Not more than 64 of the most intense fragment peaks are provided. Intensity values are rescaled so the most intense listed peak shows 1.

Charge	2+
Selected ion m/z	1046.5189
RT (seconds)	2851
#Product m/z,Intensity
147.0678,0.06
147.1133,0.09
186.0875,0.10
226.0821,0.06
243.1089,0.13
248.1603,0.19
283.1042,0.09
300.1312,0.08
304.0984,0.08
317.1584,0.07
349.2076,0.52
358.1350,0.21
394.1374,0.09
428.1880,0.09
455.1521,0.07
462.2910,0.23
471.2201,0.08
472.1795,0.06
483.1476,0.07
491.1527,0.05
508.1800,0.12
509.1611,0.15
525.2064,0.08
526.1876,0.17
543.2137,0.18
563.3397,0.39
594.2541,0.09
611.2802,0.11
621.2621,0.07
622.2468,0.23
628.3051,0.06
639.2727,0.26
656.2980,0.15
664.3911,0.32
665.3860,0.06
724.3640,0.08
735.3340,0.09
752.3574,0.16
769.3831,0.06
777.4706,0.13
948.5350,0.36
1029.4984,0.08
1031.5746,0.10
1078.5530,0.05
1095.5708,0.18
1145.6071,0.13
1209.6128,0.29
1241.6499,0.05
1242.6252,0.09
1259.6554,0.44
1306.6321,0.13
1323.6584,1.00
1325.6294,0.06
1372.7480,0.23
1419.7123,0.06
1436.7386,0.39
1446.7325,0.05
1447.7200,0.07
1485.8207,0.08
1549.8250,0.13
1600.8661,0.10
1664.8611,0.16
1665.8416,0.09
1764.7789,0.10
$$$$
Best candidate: ANNQDLINNM[Oxidation]GNLTTLTTK, very strong
Calculated mass: 2091.0266 Da; Cleavages seen: 16 of 18; Precursor neutral mass: 2091.023 Da; Residues the ladder does not order: A1-N2, G11-N12
Labelled peaks: 147.1133 -> y1, 248.1603 -> y2, 349.2076 -> y3, 462.2910 -> y4, 563.3397 -> y5, 664.3911 -> y6, 777.4706 -> y7, 948.5350 -> y9, 1095.5708 -> y10, 1209.6128 -> y11, 1323.6584 -> y12, 1436.7386 -> y13, 1549.8250 -> y14, 1664.8611 -> y15, 186.0875 -> b2, 300.1312 -> b3, 428.1880 -> b4, 543.2137 -> b5, 656.2980 -> b6, 769.3831 -> b7, 1031.5746 -> y10-CH4SO, 1078.5530 -> y10-NH3, 1259.6554 -> y12-CH4SO, 1306.6321 -> y12-NH3, 1372.7480 -> y13-CH4SO, 1419.7123 -> y13-NH3, 1485.8207 -> y14-CH4SO, 283.1042 -> b3-NH3, 525.2064 -> b5-H2O, 526.1876 -> b5-NH3, 639.2727 -> b6-NH3, 752.3574 -> b7-NH3, 628.3051 -> a6, 243.1089 -> NQ internal, 358.1350 -> NQD internal, 471.2201 -> NQDL internal, 472.1795 -> NNQD internal

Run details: Source organism: Maribacter sp. MAR_2009_72. Conditions of this sample: strain: MAR_2009_72 (DSM 29384); material: cells; medium: HaHa_100V with 0.3 g/L casamino acids; treatment: galactose; dose: 2 g/L; time: harvest at OD600 0.25. Proteins were digested with trypsin. How were the spectra acquired? On Q Exactive HF, using HCD.